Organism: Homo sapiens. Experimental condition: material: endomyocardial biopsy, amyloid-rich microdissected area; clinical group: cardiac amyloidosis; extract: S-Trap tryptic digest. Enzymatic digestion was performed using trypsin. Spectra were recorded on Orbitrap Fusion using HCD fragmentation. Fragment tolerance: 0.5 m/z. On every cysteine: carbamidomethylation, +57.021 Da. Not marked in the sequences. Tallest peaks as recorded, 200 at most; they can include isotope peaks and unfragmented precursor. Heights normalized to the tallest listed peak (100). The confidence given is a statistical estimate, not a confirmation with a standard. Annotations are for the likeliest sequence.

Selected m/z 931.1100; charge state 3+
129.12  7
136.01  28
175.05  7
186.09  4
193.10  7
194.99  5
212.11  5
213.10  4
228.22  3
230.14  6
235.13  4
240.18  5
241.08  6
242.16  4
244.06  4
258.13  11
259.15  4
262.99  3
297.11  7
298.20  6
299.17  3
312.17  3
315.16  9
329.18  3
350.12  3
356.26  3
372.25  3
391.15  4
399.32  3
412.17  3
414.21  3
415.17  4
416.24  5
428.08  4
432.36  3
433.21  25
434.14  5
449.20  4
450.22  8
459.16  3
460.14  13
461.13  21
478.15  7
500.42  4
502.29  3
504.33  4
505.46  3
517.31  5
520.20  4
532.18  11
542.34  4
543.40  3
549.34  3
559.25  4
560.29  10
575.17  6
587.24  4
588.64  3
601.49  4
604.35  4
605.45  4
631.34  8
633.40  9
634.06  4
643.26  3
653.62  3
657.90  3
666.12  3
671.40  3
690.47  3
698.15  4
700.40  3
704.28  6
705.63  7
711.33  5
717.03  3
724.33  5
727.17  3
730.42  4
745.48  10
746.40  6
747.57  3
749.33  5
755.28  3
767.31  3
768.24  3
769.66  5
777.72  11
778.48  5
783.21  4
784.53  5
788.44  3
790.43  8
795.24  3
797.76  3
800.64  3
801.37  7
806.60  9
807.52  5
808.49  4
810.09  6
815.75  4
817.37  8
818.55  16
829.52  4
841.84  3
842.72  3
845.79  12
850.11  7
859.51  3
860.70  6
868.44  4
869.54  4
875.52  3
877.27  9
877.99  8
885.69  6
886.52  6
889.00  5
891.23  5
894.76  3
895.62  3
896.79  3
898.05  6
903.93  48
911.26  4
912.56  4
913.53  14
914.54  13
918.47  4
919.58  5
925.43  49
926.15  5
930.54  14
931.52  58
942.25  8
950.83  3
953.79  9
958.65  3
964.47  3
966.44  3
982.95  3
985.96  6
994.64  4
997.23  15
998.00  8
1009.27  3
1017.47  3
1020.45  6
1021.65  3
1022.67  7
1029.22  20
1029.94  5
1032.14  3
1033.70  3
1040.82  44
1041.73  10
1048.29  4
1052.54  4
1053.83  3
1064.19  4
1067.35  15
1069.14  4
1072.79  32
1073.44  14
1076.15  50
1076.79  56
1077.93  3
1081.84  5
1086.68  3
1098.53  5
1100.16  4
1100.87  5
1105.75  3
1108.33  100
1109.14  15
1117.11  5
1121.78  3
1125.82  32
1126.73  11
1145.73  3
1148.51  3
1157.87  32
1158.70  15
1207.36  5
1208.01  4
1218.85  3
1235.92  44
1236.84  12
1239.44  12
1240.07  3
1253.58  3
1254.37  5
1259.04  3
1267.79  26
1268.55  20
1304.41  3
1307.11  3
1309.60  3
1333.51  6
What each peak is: 175.05 is y1 +R, 416.24 is y3 +QI, 517.31 is y4 +T, 604.35 is y5 +S, 806.60 is y7 +TT, 919.58 is y8 +L, 777.72 is y13^2+, 1029.22 is y18^2+, 1072.79 is y19^2+ +S, 1108.33 is y20^2+ +A, 1157.87 is y21^2+ +V, 1239.44 is y22^2+ +Y, 1267.79 is y23^2+ +G, 845.79 is y23^3+, 258.13 is b2 +QE, 315.16 is b3 +G, 478.15 is b4 +Y, 461.13 is b4-NH3, 560.29 is b5-NH3, 460.14 is b4-H2O or y8^2+, 877.27 is y15^2+ or b16-H2O^2+, 925.43 is precursor-H2O^3+, 136.01 is imm(Y), 807.52 is y7 isotope
Interpretation: QEGYVASSSEAEM[+15.9949]RETTLTTSTQIR (99%)
PTMs: oxidation on M13
Theoretical neutral mass: 2790.2978 Da
Error: +3.7 ppm
Matched intensity: 27%
Organism: Homo sapiens
Stretches of unproven order: Q1-E2, S8-E12, M13-T17, Q23-I24